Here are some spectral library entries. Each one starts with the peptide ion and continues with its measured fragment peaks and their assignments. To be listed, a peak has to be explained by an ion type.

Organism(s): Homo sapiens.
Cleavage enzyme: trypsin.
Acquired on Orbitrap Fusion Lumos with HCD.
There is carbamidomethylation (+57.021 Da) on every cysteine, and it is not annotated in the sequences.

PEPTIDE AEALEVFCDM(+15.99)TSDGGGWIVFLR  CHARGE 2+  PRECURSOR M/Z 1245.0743
- productMz=120.081, ab=0.14, assignment=imm F
- productMz=175.119, ab=0.39, assignment=y(1)
- productMz=201.087, ab=0.43, assignment=b(2)
- productMz=272.124, ab=0.74, assignment=b(3)
- productMz=288.203, ab=0.23, assignment=y(2)
- productMz=314.171, ab=0.23, assignment=internal EAL
- productMz=385.208, ab=0.19, assignment=b(4)
- productMz=435.271, ab=0.50, assignment=y(3)
- productMz=514.249, ab=0.25, assignment=b(5)
- productMz=534.340, ab=0.44, assignment=y(4)
- productMz=613.318, ab=0.14, assignment=b(6)
- productMz=647.424, ab=0.18, assignment=y(5)
- productMz=833.505, ab=0.09, assignment=y(6)
- productMz=890.526, ab=0.09, assignment=y(7)
- productMz=947.545, ab=0.17, assignment=y(8)
- productMz=1004.567, ab=1.00, assignment=y(9)
- productMz=1119.596, ab=0.38, assignment=y(10)
- productMz=1206.627, ab=0.44, assignment=y(11)
- productMz=1307.674, ab=0.25, assignment=y(12)
- productMz=1390.706, ab=0.14, assignment=y(13)-CH4SO
- productMz=1454.702, ab=0.12, assignment=y(13)
- productMz=1505.739, ab=0.16, assignment=y(14)-CH4SO
- productMz=1569.735, ab=0.09, assignment=y(14)
- productMz=1665.768, ab=0.20, assignment=y(15)-CH4SO
- productMz=1729.771, ab=0.10, assignment=y(15)
- productMz=1812.844, ab=0.19, assignment=y(16)-CH4SO
- productMz=1876.843, ab=0.09, assignment=y(16)
Probability correct: 99%